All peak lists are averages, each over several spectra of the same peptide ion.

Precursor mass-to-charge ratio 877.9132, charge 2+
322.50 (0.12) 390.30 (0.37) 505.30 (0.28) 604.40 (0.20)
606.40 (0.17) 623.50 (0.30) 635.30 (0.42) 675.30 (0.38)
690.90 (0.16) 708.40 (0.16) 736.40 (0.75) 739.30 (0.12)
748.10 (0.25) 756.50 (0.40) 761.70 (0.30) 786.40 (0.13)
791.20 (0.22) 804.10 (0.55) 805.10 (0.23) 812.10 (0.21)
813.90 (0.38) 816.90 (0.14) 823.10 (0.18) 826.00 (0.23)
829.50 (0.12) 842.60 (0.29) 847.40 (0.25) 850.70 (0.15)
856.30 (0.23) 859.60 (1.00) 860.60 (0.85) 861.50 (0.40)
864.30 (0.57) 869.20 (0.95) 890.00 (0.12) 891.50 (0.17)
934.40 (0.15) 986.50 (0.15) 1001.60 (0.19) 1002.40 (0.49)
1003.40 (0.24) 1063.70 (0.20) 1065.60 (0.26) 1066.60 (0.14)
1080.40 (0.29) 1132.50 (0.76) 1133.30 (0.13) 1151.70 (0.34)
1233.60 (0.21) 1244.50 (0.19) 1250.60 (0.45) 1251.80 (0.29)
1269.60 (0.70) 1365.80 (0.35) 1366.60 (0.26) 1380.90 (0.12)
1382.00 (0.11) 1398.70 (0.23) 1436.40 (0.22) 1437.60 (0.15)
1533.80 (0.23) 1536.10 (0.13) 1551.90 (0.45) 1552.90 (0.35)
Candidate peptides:
  NELEHLQSEAVDADGK	near certain
Elemental formula: C72H115N21O30
Monoisotopic mass: 1753.8119 Da
Bond coverage: 12 of 15
Organism: Schizosaccharomyces pombe
Residues whose order the peaks leave open: N1-E2, A13-D14, G15-K16
Peaks accounted for:
y4: 390.30
y5: 505.30
y6: 604.40
y7: 675.30
y8: 804.10
y9: 891.50
y11: 1132.50
y12: 1269.60
y12(2+): 635.30
y13: 1398.70
y14(2+): 756.50
b5: 623.50
b6: 736.40
b7: 864.30
b9: 1080.40
b10: 1151.70
b11: 1250.60
b12: 1365.80
b14: 1551.90
y8-H2O: 786.40
b5-NH3: 606.40
b7-NH3: 847.40
b8-NH3: 934.40
b11-NH3: 1233.60
b14-H2O: 1533.80
a6: 708.40
precursor-H2O(2+): 869.20
y8 isotope: 805.10
y11 isotope: 1133.30
b14 isotope: 1552.90

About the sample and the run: The sample derives from Schizosaccharomyces pombe. Ions fragmented via CID. Fragment masses are of low resolution, good to about 0.5 m/z.